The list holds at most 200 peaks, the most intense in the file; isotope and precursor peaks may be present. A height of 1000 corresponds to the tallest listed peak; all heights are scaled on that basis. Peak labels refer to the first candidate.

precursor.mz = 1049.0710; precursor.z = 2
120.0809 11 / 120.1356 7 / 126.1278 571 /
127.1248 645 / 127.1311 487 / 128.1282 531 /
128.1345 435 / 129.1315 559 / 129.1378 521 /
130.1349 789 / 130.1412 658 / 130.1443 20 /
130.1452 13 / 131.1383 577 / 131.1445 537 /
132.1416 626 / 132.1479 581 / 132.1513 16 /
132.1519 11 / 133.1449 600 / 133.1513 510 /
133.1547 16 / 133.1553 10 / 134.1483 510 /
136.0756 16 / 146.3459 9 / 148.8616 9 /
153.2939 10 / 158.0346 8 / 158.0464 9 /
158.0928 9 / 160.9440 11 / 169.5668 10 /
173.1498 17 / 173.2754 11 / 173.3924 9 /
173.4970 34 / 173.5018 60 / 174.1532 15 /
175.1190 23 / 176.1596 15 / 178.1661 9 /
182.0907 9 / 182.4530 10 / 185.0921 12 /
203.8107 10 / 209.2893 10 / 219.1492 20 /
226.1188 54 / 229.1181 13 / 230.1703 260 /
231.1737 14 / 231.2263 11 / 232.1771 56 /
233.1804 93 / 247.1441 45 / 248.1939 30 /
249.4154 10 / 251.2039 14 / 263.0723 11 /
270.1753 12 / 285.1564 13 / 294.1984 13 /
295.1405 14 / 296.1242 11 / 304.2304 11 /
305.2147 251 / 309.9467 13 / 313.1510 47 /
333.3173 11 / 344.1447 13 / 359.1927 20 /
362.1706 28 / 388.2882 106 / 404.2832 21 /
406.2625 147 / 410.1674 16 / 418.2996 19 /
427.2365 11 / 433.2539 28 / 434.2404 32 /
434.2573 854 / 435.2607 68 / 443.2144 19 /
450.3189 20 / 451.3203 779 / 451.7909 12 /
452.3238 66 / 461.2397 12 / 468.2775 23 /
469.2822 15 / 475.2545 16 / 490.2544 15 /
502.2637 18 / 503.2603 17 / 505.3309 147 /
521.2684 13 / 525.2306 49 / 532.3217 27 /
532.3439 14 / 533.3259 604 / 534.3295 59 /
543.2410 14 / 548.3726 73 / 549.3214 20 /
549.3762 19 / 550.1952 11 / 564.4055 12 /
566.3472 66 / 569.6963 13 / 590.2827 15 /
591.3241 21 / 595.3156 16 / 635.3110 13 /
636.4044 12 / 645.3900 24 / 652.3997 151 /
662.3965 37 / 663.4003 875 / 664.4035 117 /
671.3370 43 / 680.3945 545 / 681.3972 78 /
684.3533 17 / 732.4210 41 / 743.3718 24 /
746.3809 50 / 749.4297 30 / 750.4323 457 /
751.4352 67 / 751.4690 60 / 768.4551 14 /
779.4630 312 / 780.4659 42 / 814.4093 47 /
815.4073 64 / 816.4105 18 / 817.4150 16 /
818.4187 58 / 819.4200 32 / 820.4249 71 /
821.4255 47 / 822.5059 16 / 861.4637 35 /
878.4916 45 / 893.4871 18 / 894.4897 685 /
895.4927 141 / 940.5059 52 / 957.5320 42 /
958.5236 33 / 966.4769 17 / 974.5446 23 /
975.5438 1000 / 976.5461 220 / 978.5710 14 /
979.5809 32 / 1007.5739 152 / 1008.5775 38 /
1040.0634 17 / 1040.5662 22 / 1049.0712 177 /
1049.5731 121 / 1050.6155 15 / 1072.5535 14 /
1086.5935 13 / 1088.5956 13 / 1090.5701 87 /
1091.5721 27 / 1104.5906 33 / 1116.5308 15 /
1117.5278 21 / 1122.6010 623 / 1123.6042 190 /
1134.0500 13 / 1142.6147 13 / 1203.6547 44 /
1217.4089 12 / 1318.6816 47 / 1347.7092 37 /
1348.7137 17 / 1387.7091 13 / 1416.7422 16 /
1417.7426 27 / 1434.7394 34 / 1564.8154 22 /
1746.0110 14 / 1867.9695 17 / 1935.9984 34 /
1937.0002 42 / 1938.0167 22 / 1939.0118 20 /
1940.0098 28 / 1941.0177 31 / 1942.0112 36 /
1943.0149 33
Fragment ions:
451.3203  y1 +K(+304.21)
566.3472  y2 +D
663.4003  y3 +P
750.4323  y4 +S
878.4916  y5 +Q
975.5438  y6 +P
1090.5701  y7 +D
1203.6547  y8 +I
1318.6816  y9 +D
1417.7426  y10 +V
1564.8154  y11 +F
434.2573  b1 +(+304.21)-E
533.3259  b2 +V
680.3945  b3 +F
779.4630  b4 +V
894.4897  b5 +D
1007.5739  b6 +I
1122.6010  b7 +D
1347.7092  b9 +PQ
1434.7394  b10 +S
549.3214  y2-NH3
645.3900  y3-H2O
732.4210  y4-H2O
861.4637  y5-NH3
957.5320  y6-H2O
958.5236  y6-NH3
1072.5535  y7-H2O
1104.5906  b7-H2O
1416.7422  b10-H2O
406.2625  a1
505.3309  a2
652.3997  a3
751.4690  a4
979.5809  a6
1040.0634  parent-H2O^2+
1049.0712  parent^2+
185.0921  SP internal
219.1492  VF-CO internal
226.1188  PQ internal
229.1181  DI internal
247.1441  VF internal
295.1405  PQS-H2O internal
313.1510  PQS internal
344.1447  DID internal
362.1706  FVD internal
443.2144  VDID internal
461.2397  VFVD internal
475.2545  FVDI internal
525.2306  PQSPD internal
120.0809  Imm-F
305.2147  cleaved tag
126.1278  tag reporter
127.1248  tag reporter
127.1311  tag reporter
128.1282  tag reporter
128.1345  tag reporter
129.1315  tag reporter
129.1378  tag reporter
130.1349  tag reporter
130.1412  tag reporter
130.1443  tag reporter
130.1452  tag reporter
131.1383  tag reporter
131.1445  tag reporter
132.1416  tag reporter
132.1479  tag reporter
132.1513  tag reporter
132.1519  tag reporter
133.1449  tag reporter
133.1513  tag reporter
133.1547  tag reporter
133.1553  tag reporter
134.1483  tag reporter
435.2607  b1 isotope
452.3238  y1 isotope
534.3295  b2 isotope
664.4035  y3 isotope
681.3972  b3 isotope
751.4352  y4 isotope
780.4659  b4 isotope
895.4927  b5 isotope
976.5461  y6 isotope
1008.5775  b6 isotope
1040.5662  parent-H2O^2+ isotope
1049.5731  parent^2+ isotope
1091.5721  y7 isotope
1123.6042  b7 isotope
1348.7137  b9 isotope
Proposed sequence: (+304.21)-EVFVDIDPQSPDK(+304.21), very strong
Modifications: a TMTpro tag on the N-terminus and a TMTpro tag on K13
Elemental formula: C82[13C]14H151N17[15N]4O30
Mass error: -0.6 ppm
Share of listed intensity explained: 88%
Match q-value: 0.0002
Organism: Rattus norvegicus

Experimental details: The material is from Rattus norvegicus. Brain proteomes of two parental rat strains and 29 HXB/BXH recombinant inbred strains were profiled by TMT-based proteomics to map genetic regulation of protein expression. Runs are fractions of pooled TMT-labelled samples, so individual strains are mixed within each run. Experimental condition: material: whole brain. Digestion of the proteins employed trypsin. Tandem mass spectra were obtained on Orbitrap Fusion by means of HCD fragmentation.